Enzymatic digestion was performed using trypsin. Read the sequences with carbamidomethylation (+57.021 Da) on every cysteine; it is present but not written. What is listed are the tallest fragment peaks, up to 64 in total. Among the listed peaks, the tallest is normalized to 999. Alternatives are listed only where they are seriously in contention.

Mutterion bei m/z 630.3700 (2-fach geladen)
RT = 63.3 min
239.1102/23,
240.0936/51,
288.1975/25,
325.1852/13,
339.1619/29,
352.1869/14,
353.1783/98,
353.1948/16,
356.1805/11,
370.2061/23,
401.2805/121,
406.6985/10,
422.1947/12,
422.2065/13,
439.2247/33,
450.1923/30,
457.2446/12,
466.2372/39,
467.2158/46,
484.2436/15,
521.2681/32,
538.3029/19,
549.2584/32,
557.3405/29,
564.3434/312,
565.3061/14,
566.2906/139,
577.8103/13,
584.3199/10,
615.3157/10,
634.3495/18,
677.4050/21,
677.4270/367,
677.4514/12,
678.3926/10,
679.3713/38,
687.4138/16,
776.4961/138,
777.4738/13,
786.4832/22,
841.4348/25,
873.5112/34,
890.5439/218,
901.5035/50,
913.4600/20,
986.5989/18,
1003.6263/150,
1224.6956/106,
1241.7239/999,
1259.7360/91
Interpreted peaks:
b2-H2O 239.11
b2-NH3 240.09
y2 288.20
b3-NH3 353.18
b3 370.21
y3 401.28
b4-H2O 466.24
b4-NH3 467.22
b4 484.24
y4 564.34
b5-H2O 565.31
b5-NH3 566.29
y5 677.43
b6-H2O 678.39
b6-NH3 679.37
y6 776.50
b7-H2O 841.43
y7-NH3 873.51
y7 890.54
y8-NH3 986.60
y8 1003.63
precursor 1259.74
Proposed peptides:
* QQLNVLYIIR 0.99
Intensity explained: 55% | Backbone bonds with an ion: 7 of 9 | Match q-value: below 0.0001 | Precursor neutral mass: 1258.725 Da | Residues whose order the peaks leave open: I9-R10